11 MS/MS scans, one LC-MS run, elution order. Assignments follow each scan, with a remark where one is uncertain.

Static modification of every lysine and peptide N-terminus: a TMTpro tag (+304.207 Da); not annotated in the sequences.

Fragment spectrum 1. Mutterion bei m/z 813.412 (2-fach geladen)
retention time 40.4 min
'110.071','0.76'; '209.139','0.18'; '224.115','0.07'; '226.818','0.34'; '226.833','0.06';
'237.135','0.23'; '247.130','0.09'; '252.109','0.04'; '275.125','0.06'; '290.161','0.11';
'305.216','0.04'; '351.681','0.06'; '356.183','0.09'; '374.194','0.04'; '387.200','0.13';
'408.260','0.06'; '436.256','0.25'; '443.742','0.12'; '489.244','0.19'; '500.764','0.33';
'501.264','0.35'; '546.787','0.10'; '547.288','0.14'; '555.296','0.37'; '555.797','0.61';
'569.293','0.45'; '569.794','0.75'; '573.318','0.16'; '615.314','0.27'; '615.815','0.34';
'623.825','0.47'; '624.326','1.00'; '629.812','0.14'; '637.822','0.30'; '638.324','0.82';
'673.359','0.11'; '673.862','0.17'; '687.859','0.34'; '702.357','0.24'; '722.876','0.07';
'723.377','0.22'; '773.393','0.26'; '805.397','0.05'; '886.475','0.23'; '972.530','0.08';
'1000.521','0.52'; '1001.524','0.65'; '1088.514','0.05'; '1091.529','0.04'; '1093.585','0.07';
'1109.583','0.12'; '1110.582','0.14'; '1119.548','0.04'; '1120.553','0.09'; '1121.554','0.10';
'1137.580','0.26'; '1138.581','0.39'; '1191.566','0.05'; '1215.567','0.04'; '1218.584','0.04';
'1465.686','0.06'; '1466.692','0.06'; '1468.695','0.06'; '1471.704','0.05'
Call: MHEALNHHVAY
Confidence in the match: 0.99
Modifications: only the fixed ones
Labelled peaks:
ion	m/z
y4	489.244
b1	436.256
b2	573.318
b3	702.357
b4	773.393
b5	886.475
b5++	443.742
b6	1000.521
b6++	500.764
b7	1137.580
b7++	569.293
b8++	637.822
b10++	722.876
b7-NH3	1120.553
a1	408.260
a6	972.530
a7	1109.583
internal HHV	374.194
immonium H	110.071
whole tag	305.216
b6++ M+1	501.264
b6 M+1	1001.524
a7 M+1	1110.582
b7-NH3 M+1	1121.554

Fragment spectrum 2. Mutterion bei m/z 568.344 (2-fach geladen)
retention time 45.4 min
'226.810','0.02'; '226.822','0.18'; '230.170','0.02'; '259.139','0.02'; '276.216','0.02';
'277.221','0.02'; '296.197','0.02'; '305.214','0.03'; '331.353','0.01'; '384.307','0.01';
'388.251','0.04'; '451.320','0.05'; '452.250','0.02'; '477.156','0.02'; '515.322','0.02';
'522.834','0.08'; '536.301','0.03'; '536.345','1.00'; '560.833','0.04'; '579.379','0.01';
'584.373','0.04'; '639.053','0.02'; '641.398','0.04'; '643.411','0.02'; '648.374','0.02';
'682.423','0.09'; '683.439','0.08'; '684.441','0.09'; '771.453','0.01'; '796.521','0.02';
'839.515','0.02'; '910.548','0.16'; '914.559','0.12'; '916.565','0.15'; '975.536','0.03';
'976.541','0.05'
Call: M(ox)PVVITR
Confidence in the match: 0.90
Modifications: oxidation on M1
Labelled peaks:
ion	m/z
y6	684.441
b1	452.250
b3	648.374
y2-NH3	259.139
b3-CH4SO	584.373
b4-CH4SO	683.439
b5-CH4SO	796.521
precursor-CH4SO++	536.345
whole tag	305.214

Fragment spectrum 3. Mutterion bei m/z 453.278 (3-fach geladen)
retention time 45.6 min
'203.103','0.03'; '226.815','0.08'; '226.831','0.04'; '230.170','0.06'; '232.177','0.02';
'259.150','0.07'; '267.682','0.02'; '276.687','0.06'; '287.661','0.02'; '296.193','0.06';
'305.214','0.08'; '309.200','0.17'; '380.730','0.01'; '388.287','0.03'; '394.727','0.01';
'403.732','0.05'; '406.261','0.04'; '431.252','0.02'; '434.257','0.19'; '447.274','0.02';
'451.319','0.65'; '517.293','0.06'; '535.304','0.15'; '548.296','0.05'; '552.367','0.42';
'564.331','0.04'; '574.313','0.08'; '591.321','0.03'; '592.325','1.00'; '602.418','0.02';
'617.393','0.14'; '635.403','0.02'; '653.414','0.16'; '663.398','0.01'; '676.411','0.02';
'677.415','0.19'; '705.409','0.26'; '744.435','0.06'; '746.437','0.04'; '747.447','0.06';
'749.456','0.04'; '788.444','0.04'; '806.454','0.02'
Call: ETGLTTK
Confidence in the match: 0.99
Modifications: only the fixed ones
Labelled peaks:
ion	m/z
y1	451.319
y2	552.367
y2++	276.687
y3	653.414
b1	434.257
b2	535.304
b3	592.325
b4	705.409
b5	806.454
y2-H2O++	267.682
y3-H2O	635.403
b2-H2O	517.293
b3-H2O	574.313
b5-H2O	788.444
a1	406.261
a3	564.331
a4	677.415
precursor-H2O+++	447.274
internal TT	203.103
whole tag	305.214

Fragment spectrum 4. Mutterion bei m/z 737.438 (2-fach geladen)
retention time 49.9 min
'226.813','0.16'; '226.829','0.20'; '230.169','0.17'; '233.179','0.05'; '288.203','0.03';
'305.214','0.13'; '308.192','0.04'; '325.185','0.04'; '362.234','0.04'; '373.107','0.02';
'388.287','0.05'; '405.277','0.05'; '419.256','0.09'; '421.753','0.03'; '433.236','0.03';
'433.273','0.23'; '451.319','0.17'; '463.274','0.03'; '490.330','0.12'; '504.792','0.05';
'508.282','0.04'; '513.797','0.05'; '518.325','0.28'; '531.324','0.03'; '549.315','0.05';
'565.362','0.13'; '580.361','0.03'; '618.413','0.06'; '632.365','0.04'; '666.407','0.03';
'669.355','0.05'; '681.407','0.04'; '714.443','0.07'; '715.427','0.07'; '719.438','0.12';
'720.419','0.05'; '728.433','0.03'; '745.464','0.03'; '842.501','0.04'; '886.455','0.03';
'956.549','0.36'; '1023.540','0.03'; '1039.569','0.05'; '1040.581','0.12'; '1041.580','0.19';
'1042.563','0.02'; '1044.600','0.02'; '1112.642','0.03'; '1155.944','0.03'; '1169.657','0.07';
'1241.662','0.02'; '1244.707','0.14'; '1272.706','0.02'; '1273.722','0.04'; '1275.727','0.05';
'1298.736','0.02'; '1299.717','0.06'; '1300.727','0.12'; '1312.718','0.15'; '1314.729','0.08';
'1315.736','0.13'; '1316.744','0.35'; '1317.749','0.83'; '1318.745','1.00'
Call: GGVPVQTTAAIR
Confidence in the match: 0.99
Modifications: only the fixed ones
Labelled peaks:
ion	m/z
y2	288.203
y5	531.324
y6	632.365
y9	956.549
y11	1112.642
b1	362.234
b2	419.256
b3	518.325
b5	714.443
b6	842.501
b8	1044.600
b10-NH3	1169.657
a3	490.330
precursor-H2O++	728.433
whole tag	305.214

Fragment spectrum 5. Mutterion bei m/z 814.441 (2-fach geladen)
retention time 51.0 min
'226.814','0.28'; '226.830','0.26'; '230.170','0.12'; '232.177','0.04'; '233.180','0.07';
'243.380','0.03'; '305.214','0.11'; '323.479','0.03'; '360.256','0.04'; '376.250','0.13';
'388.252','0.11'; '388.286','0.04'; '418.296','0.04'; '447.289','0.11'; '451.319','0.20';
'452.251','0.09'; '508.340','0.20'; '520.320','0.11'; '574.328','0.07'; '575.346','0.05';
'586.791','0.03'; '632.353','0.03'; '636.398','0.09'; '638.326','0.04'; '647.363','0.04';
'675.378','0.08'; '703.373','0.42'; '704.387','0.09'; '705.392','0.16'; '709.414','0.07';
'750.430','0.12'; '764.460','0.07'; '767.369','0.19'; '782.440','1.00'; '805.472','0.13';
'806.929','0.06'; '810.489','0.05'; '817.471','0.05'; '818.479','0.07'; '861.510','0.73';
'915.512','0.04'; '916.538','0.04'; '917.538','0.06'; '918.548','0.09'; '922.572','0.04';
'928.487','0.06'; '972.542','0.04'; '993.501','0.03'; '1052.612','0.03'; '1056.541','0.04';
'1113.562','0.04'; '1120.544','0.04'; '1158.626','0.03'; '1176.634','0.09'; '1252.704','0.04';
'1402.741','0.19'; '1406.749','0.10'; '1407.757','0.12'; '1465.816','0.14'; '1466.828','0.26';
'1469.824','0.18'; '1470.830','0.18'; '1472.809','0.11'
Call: M(ox)WEPGAQGK
Confidence in the match: 0.99
Modifications: oxidation on M1
Labelled peaks:
ion	m/z
y1	451.319
y2	508.340
y3	636.398
y5	764.460
y6	861.510
y8	1176.634
b1	452.251
b2	638.326
b3	767.369
b7	1120.544
y7-H2O	972.542
y8-H2O	1158.626
b2-CH4SO	574.328
b3-CH4SO	703.373
b6-CH4SO	928.487
b7-CH4SO	1056.541
b8-CH4SO	1113.562
precursor-CH4SO++	782.440
whole tag	305.214

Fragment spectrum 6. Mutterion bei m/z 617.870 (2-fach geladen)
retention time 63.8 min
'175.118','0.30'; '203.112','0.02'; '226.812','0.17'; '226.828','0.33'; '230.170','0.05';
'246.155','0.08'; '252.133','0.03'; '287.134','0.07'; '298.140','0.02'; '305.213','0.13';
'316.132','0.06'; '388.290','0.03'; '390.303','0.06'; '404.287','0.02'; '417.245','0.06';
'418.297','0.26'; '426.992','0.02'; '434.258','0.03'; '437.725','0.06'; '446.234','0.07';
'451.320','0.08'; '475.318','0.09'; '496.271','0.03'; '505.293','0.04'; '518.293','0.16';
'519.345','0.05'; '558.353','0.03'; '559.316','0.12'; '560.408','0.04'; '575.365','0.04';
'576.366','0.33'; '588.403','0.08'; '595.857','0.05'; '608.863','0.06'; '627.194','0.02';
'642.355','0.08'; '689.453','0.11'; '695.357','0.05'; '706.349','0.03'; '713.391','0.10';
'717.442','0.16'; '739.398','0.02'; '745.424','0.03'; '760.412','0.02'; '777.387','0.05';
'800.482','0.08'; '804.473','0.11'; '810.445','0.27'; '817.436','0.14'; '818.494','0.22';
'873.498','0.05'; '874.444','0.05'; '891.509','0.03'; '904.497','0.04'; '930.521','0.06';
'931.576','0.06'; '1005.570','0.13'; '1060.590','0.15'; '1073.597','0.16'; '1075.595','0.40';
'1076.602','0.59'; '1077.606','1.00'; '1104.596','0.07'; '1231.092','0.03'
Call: LGLETIER
Confidence in the match: 0.99
Modifications: only the fixed ones
Labelled peaks:
ion	m/z
y1	175.118
y3	417.245
y4	518.293
y6	760.412
y7	817.436
b1	418.297
b2	475.318
b3	588.403
b4	717.442
b5	818.494
b6	931.576
y2-NH3	287.134
b5-H2O	800.482
a1	390.303
a3	560.408
precursor-H2O++	608.863
whole tag	305.213
Apparently also in the isolation window: ITGIDSSPAM(ox)IAEAR [z=3] - y2 246.155, y4 446.234, b2 519.345, y5 559.316, b3 576.366, b4 689.453, y6 706.349, y7 777.387, b5 804.473, y8 874.444, b6 891.509, b8 1075.595

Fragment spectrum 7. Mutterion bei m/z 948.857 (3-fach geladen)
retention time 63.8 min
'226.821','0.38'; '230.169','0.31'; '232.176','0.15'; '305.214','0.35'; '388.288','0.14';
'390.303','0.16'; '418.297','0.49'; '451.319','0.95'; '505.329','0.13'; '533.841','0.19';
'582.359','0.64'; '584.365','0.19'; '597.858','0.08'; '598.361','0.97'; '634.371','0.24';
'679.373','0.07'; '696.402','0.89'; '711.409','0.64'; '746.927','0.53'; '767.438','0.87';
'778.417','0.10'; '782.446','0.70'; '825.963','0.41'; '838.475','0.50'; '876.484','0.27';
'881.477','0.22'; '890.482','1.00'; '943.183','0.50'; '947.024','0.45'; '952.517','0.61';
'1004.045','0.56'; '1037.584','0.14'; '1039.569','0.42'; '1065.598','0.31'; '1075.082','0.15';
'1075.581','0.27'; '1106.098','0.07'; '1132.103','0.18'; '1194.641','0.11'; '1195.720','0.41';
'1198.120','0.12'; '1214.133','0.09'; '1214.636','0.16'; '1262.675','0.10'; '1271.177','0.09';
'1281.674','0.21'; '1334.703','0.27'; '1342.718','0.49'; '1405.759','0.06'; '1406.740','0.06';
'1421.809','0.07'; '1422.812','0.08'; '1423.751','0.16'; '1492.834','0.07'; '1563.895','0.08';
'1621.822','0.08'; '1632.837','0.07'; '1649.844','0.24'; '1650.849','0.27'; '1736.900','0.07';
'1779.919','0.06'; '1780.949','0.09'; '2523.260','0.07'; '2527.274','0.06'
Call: LSEKEPEAASELNAANMK
Confidence in the match: 0.99
Modifications: only the fixed ones
Labelled peaks:
ion	m/z
y1	451.319
y2	582.359
y3	696.402
y4	767.438
y5	838.475
y6	952.517
y7	1065.598
y8	1194.641
y9	1281.674
y11	1423.751
y13	1649.844
y15++	1106.098
y17++	1214.133
b1	418.297
b2	505.329
b3	634.371
b4++	533.841
b5	1195.720
b5++	598.361
b7	1421.809
b7++	711.409
b8	1492.834
b8++	746.927
b9	1563.895
b9++	782.446
b10++	825.963
b11++	890.482
b12++	947.024
b13++	1004.045
b14++	1039.569
b15++	1075.082
b16++	1132.103
y3-NH3	679.373
y10-H2O	1334.703
b11-H2O++	881.477
a1	390.303
precursor-NH3+++	943.183
whole tag	305.214
b15++ M+1	1075.581
y17++ M+1	1214.636
b7 M+1	1422.812
y13 M+1	1650.849

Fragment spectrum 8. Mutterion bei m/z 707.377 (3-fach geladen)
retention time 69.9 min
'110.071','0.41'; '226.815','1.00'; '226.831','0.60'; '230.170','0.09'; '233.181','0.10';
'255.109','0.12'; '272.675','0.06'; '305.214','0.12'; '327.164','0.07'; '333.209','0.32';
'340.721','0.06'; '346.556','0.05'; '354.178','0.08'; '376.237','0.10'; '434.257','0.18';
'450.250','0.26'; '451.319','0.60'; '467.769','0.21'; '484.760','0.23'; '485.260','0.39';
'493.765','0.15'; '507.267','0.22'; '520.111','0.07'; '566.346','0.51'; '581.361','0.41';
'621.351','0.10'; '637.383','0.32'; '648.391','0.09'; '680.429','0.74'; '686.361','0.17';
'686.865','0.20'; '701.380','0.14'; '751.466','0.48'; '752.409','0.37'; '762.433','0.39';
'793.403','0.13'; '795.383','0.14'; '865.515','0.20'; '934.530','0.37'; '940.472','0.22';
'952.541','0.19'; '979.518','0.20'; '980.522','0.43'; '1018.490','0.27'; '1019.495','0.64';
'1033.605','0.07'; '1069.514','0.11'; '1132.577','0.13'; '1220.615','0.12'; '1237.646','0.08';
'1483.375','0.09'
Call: YLVANSVEGMDADK
Confidence in the match: 0.99
Modifications: only the fixed ones
Labelled peaks:
ion	m/z
y1	451.319
y2	566.346
y3	637.383
y4	752.409
y6	940.472
y7	1069.514
b2	581.361
b3	680.429
b4	751.466
b5	865.515
b6	952.541
b6-H2O	934.530
b7-H2O	1033.605
precursor-H2O+++	701.380
whole tag	305.214
Apparently also in the isolation window: ELTNHSLPEIGDAFGGR [z=3] - y5 507.267, b3 648.391, b4 762.433, y10 1018.490

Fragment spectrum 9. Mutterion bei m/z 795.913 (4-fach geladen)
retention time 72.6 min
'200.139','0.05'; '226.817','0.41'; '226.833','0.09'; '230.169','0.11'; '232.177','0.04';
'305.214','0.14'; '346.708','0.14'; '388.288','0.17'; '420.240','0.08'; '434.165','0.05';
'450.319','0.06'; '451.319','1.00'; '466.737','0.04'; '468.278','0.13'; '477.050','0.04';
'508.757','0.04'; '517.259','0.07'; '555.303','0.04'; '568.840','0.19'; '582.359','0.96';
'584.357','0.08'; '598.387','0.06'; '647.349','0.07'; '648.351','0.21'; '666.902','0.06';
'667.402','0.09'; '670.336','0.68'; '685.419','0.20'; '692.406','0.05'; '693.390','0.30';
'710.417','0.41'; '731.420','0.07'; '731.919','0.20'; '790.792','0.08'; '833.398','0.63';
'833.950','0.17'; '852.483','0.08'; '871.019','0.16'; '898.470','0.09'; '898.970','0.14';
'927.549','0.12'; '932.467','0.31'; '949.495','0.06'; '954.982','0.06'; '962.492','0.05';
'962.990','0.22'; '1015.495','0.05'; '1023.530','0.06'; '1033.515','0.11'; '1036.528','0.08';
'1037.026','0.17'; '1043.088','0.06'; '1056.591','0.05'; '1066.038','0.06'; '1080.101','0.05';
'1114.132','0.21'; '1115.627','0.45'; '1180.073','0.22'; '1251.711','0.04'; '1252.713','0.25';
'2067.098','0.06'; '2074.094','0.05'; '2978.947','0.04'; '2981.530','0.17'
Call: YSDYVTNSKEEFGDNLQMK
Confidence in the match: 0.99
Modifications: only the fixed ones
Labelled peaks:
ion	m/z
y1	451.319
y2	582.359
y3	710.417
b1	468.278
b3	670.336
b4	833.398
b5	932.467
b6	1033.515
b9++	833.950
b10++	898.470
b11++	962.990
b12++	1036.528
y3-H2O	692.406
y3-NH3	693.390
b6-H2O	1015.495
internal FGDN	434.165
whole tag	305.214
b10++ M+1	898.970
b12++ M+1	1037.026

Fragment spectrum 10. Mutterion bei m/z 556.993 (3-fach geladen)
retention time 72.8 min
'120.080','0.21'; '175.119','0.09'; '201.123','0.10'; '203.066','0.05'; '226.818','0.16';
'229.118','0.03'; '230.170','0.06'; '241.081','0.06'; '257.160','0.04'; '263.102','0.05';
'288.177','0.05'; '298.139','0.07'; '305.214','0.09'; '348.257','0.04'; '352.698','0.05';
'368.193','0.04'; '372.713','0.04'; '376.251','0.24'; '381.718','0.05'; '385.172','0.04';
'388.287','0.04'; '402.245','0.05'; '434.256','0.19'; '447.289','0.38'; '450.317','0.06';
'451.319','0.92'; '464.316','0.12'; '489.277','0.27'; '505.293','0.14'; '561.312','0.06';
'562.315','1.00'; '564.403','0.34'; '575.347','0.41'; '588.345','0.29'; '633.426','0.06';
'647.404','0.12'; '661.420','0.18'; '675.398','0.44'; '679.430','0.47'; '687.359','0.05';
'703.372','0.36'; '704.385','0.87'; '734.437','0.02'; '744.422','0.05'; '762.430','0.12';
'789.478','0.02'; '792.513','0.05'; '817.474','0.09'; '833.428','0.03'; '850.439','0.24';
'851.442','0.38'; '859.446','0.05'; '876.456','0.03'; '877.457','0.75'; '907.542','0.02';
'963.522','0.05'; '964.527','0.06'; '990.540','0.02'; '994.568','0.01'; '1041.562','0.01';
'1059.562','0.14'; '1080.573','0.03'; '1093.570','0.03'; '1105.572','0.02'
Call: QSEIDLDLK
Confidence in the match: 0.55
Next best: QSEIDDLLK, 0.15; something unlisted, 0.30
These differ by one swap of neighbours.
Labelled peaks for the first candidate:
ion	m/z
y1	451.319
y2	564.403
y3	679.430
y4	792.513
y5	907.542
b4	762.430
b5	877.457
b6	990.540
b7	1105.572
y3-H2O	661.420
b4-H2O	744.422
b5-H2O	859.446
a4	734.437
whole tag	305.214

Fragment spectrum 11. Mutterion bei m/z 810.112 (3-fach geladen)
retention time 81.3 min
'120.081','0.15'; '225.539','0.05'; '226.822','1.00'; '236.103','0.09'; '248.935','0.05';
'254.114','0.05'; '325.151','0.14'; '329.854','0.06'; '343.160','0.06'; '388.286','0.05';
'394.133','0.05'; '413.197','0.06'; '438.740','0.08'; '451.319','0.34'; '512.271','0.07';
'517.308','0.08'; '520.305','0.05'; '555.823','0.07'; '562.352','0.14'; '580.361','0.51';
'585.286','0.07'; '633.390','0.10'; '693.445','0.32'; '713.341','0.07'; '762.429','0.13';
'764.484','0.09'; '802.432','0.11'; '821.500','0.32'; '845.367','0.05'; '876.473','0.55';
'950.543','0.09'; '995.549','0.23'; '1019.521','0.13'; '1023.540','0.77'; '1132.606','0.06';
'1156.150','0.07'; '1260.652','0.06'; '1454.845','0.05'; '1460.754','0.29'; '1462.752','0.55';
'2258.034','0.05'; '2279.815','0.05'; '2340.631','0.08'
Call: AGSLEGGFPSSALEGAIEK
Confidence in the match: 0.99
Modifications: only the fixed ones
Labelled peaks:
ion	m/z
y1	451.319
y2	580.361
y3	693.445
y4	764.484
y5	821.500
y6	950.543
b3	520.305
b4	633.390
b5	762.429
b7	876.473
b8	1023.540
y2-H2O	562.352
b13-H2O	1460.754
a8	995.549
internal PSSA	343.160
internal PSSALE	585.286
immonium F	120.081

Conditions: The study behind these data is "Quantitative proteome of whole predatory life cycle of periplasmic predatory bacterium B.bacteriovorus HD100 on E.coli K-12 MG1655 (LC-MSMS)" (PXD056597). Source species: Bdellovibrio bacteriovorus HD100. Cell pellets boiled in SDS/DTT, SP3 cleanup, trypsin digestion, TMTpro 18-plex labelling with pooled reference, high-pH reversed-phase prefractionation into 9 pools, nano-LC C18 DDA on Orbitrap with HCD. Sample details: strain: HD100 and K-12 MG1655; material: cell pellet; genotype: wild type; medium: Ca/HEPES buffer. The enzyme used for digestion was trypsin. The peptides were measured on Orbitrap Fusion Lumos.